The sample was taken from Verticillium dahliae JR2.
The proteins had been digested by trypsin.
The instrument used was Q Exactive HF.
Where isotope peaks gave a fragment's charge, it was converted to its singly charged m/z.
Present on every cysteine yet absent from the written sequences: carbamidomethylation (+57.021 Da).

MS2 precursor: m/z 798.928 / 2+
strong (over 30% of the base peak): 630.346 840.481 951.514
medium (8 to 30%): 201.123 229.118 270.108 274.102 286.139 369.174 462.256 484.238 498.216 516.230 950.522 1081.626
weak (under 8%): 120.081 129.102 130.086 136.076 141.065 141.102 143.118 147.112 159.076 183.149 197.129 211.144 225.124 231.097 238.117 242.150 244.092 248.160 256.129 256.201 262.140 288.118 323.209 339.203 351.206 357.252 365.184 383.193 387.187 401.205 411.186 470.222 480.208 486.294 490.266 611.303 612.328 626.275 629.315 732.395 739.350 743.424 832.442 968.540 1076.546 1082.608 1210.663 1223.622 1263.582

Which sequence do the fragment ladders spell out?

Neutral precursor mass: 1595.841 Da, from m/z 798.928 at charge 2+.

y ladder as read from the C-terminus, with water plus a proton (19.018) as the base:
y1 147.112: +128.094 = K
y2 262.140: +115.028 = D
y4 462.256: +200.116 = a gap, perhaps L/I + S, or T + V
y6 630.346: +168.090 = a gap, perhaps A + P
y7 743.424: +113.078 = L/I
y8 840.481: +97.057 = P
y9 968.540: +128.059 = Q
y10 1081.626: +113.086 = L/I
y11 1210.663: +129.037 = E
Beyond the last y ion, up to the whole peptide (MH+): 386.19 = an unresolved gap

b series, reading in from the N-terminus, initial value a proton (1.007):
b2 229.118: +228.111 = a gap, perhaps D + L/I, or E + V, or M + P
b3 286.139: +57.021 = G
b4 387.187: +101.048 = T
b5 516.230: +129.043 = E
b6 629.315: +113.085 = L/I

The steps fix (228.111 Da)GTELQPL(168.090 Da)(200.116 Da)DK, where a mass stands for residues that they leave open. L stands for leucine or isoleucine, which have the same mass.

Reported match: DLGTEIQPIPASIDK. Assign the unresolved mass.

DL accounts for the 228.111 gap (calc. 228.111).
PA accounts for the 168.090 gap (calc. 168.090).
SI accounts for the 200.116 gap (calc. 200.116).
The peptide's calculated mass is 1595.841 Da.

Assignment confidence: 99%
Fragment matches:
* 129.102 = y1-H2O
* 130.086 = y1-NH3
* 141.065 = internal GT-H2O
* 147.112 = y1
* 159.076 = internal GT
* 183.149 = internal PI-CO
* 201.123 = a2
* 211.144 = internal PI
* 229.118 = b2
* 231.097 = internal TE
* 238.117 = internal PAS-H2O
* 242.150 = internal IQ
* 256.129 = internal PAS
* 262.140 = y2
* 270.108 = internal GTE-H2O
* 286.139 = b3
* 288.118 = internal GTE
* 339.203 = internal IQP
* 369.174 = b4-H2O
* 387.187 = b4
* 401.205 = internal LGTE
* 462.256 = y4
* 484.238 = internal PASID
* 498.216 = b5-H2O
* 516.230 = b5
* 611.303 = b6-H2O
* 629.315 = b6
* 630.346 = y6
* 743.424 = y7
* 840.481 = y8
* 950.522 = y9-H2O
* 951.514 = y9-NH3
* 968.540 = y9
* 1081.626 = y10
* 1210.663 = y11